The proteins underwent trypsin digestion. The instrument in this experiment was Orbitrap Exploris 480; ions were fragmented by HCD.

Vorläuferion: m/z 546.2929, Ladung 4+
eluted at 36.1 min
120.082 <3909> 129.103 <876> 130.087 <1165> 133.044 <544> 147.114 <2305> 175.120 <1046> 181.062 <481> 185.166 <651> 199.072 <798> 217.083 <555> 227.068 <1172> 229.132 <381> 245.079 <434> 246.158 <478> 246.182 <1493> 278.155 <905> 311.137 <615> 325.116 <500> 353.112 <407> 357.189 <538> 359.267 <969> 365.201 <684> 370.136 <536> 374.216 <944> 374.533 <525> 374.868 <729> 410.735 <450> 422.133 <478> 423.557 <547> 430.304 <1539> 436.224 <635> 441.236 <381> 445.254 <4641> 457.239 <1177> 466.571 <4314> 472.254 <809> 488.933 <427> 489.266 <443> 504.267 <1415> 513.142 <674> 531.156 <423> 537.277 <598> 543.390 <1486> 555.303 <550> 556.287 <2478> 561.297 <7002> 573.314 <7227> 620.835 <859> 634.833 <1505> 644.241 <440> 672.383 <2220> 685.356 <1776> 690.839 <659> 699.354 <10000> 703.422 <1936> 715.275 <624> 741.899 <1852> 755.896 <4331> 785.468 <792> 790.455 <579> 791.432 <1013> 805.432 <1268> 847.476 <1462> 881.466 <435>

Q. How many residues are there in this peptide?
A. It has 18 residues.

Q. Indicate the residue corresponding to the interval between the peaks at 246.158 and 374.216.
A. Difference 128.058, in line with glutamine (Q) (residue mass 128.059).

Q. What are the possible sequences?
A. LRSDNERLHFELVQAQAR 99%

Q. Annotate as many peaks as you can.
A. 120.082 -> Imm-F, 175.120 -> y1, 229.132 -> y2-NH3, 246.158 -> y2, 357.189 -> y3-NH3, 374.216 -> y3, 374.533 -> b9+++, 374.868 -> b9+++ isotope, 423.557 -> b10+++, 436.224 -> b7++, 445.254 -> y4, 457.239 -> y15++++, 466.571 -> b11+++, 472.254 -> b4, 504.267 -> b12+++, 556.287 -> y5-NH3, 561.297 -> b9++, 573.314 -> y5, 634.833 -> b10++, 672.383 -> y6, 690.839 -> b11-NH3++, 699.354 -> b11++, 755.896 -> b12++, 785.468 -> y7, 805.432 -> b13++